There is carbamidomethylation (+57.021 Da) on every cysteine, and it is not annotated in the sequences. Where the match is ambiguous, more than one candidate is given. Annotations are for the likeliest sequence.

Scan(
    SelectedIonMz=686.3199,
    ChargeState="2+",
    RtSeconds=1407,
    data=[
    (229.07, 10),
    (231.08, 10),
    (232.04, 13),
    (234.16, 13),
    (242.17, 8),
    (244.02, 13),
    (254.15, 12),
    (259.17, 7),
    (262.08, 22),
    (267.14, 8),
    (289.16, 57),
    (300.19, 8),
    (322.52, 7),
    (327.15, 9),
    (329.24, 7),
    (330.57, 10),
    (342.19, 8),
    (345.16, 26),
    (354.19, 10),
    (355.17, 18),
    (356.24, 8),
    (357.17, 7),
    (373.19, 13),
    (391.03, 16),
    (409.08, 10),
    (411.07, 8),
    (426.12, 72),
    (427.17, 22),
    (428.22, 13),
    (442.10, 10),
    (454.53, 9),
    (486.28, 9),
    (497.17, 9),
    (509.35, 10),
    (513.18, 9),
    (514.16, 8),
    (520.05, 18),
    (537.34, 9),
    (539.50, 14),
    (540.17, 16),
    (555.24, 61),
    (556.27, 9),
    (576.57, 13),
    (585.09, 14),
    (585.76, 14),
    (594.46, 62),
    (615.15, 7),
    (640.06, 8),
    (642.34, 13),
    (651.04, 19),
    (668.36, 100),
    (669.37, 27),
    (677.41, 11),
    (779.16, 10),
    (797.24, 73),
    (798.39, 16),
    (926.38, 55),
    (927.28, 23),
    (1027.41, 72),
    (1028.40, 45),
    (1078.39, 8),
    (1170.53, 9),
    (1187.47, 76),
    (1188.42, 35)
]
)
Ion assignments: y2 232.04 | y3 289.16 | y4 426.12 | y5 555.24 | y6 668.36 | y7 797.24 | y8 926.38 | y9 1027.41 | y10 1187.47 | y10²⁺ 594.46 | y11²⁺ 651.04 | b3 345.16 | b3-H2O 327.15 | prec-H2O²⁺ 677.41 | y4+i 427.17 | y5+i 556.27 | y6+i 669.37 | y7+i 798.39 | y8+i 927.28 | y9+i 1028.40 | y10+i 1188.42
Peptide: AICTEELEHGGR [confident, 99%]
Mods: only the fixed ones; Elemental formula: C55H90N18O21S; Calculated monoisotopic mass: 1370.6249 Da; Mass error: +0.3 ppm; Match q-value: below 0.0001; From protein: S-adenosylmethionine:tRNA ribosyltransferase-isomerase (queA, O32054); Observed mass: 1370.625 Da; Order taken from the database: G11-R12

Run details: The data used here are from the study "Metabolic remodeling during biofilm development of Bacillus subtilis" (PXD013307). The biological material was derived from Bacillus subtilis subsp. subtilis NCIB 3610 = ATCC 6051 = DSM 10. The proteins were cleaved with trypsin. Fragmentation technique: HCD. Low-resolution MS/MS; allow 0.5 m/z on fragment masses.